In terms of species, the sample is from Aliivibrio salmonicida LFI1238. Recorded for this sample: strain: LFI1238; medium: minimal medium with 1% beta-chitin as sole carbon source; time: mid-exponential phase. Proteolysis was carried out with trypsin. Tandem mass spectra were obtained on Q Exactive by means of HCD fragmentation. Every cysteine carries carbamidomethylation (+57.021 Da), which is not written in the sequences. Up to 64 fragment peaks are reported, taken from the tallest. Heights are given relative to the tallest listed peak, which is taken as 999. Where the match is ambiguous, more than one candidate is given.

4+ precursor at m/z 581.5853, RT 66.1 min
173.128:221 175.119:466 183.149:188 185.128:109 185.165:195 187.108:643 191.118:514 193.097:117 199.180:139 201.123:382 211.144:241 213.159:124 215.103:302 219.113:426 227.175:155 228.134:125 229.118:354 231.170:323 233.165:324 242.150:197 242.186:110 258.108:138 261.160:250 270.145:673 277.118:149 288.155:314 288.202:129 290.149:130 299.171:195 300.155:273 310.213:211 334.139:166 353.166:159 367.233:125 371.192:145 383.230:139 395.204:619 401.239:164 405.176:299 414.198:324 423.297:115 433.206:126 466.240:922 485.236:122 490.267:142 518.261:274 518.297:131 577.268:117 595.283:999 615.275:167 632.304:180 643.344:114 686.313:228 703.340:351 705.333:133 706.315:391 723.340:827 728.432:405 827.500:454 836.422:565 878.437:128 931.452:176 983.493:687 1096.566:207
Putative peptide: LKFEPLVISSLLFLQEAGYR
Reliability: probable
Competing matches: none
Modified residues: none; Formula: C111H175N25O29; Calculated mass: 2322.2988 Da; Explained intensity: 63%; Bonds covered: 11 of 19; Measured neutral mass: 2322.312 Da; Residues the ladder does not order: L1-K2, F3-E4, P5-L6, I8-L12, G18-Y19
Assignments:
- 595.28: y5
- 466.24: y4
- 723.34: y6
- 983.49: y8
- 270.15: internal ISS-H2O
- 395.20: y3
- 836.42: y7
- 175.12: y1
- 827.50: b7
- 728.43: b6
- 706.32: y6-NH3
- 201.12: internal IS
- 233.17: internal LF-CO
- 288.16: internal ISS
- 261.16: internal LF
- 211.14: internal PL
- 173.13: internal IS-CO
- 310.21: internal PLV
- 242.15: internal LQ
- 299.17: b5-H2O 2+
- 185.17: internal LV-CO
- 183.15: internal PL-CO
- 401.24: internal ISSL
- 353.17: y6-H2O 2+
- 227.18: internal LL
- 277.12: internal FE
- 371.19: internal LQE
- 199.18: internal LL-CO
- 258.11: internal QE
- 705.33: y6-H2O
- 518.30: b4
- 213.16: internal LV
- 577.27: y5-H2O
- 423.30: internal PLVI
- 242.19: b2
Looks chimeric with: AFADLNAIDVL (2+), giving b2 219.11, y2 231.17, b3 290.15, b4 405.18, b5 518.26, b6 632.30, b7 703.34, b9 931.45